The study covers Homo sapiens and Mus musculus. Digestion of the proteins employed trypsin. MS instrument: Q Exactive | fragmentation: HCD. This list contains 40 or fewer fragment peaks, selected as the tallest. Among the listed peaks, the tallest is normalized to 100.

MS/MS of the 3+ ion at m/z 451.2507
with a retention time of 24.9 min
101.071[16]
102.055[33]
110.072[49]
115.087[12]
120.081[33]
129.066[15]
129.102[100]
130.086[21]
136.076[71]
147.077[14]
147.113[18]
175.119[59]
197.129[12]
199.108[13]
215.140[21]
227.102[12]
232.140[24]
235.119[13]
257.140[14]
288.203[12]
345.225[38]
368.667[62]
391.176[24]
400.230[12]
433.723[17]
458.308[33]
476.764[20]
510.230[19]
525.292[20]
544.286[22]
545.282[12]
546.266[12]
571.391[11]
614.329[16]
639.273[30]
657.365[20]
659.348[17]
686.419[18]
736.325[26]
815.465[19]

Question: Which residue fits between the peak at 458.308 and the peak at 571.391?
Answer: Subtraction gives 113.083, which matches the residue mass of leucine or isoleucine (L/I) (113.084).

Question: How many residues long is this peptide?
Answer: Its length is 12 residues.

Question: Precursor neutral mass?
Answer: M = (m/z − 1.00728) × 3 = 1350.730 Da.

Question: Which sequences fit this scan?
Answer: SSKPHEDIIGIR - 99%

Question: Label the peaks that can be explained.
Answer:
102.06: imm E
110.07: imm H
147.08: a2
175.12: y1
288.20: y2
345.23: y3
391.18: b7 2+
458.31: y4
476.76: y8 2+
525.29: y9 2+
571.39: y5
686.42: y6
815.47: y7

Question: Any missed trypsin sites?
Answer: Count: 0.

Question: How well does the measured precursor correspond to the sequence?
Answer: We calculate m/z 451.2491, so the error is +3.5 ppm.

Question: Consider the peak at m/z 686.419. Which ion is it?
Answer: m/z 686.419 corresponds to y6, i.e. the last 6 residues (DIIGIR), charge 1+.